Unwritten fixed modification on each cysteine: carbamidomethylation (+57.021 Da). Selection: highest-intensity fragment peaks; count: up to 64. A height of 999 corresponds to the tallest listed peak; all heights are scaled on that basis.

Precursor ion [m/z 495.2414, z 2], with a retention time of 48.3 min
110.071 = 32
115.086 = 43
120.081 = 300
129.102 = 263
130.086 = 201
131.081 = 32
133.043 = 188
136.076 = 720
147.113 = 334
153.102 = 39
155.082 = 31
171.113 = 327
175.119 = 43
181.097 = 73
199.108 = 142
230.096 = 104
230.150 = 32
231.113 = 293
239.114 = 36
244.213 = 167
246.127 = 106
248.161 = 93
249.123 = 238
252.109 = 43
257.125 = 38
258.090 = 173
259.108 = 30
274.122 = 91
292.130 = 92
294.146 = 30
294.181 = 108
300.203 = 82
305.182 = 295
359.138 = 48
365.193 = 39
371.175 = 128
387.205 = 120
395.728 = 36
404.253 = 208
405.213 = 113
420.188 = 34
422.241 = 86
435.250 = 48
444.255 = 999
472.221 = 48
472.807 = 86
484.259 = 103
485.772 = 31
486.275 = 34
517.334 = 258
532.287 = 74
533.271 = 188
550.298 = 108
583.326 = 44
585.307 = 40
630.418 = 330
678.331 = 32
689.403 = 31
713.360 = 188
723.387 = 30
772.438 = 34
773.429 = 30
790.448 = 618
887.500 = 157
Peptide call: EFYQQFK
Confidence: 99%
Other possibilities: none close
Mods: none
Monoisotopic mass: 988.4654 Da
Intensity explained: 33%
Bond coverage: 5 of 6
Peak annotations:
120.081,imm F
129.102,y1-H2O
130.086,y1-NH3
136.076,imm Y
147.113,y1
249.123,a2
259.108,b2-H2O
294.181,y2
405.213,y3-NH3
420.188,internal YQQ
422.241,y3
532.287,y4-H2O
533.271,y4-NH3
550.298,y4
713.360,y5
Likely also present: TPCLLVGTK (2+), giving b2 199.108, y2 248.161, y3 305.182, b3 359.138, y4 404.253, b4 472.221, y5 517.334, b5 585.307, y6 630.418, y7 790.448, y8 887.500

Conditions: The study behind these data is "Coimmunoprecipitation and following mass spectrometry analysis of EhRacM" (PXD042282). Material from Entamoeba histolytica HM-1:IMSS was analysed. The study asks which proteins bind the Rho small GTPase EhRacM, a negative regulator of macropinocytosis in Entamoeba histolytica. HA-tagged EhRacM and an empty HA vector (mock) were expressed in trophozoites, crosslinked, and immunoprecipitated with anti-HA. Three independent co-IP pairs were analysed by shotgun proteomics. For digestion, trypsin was used. Note that the instrument was Orbitrap Fusion Lumos.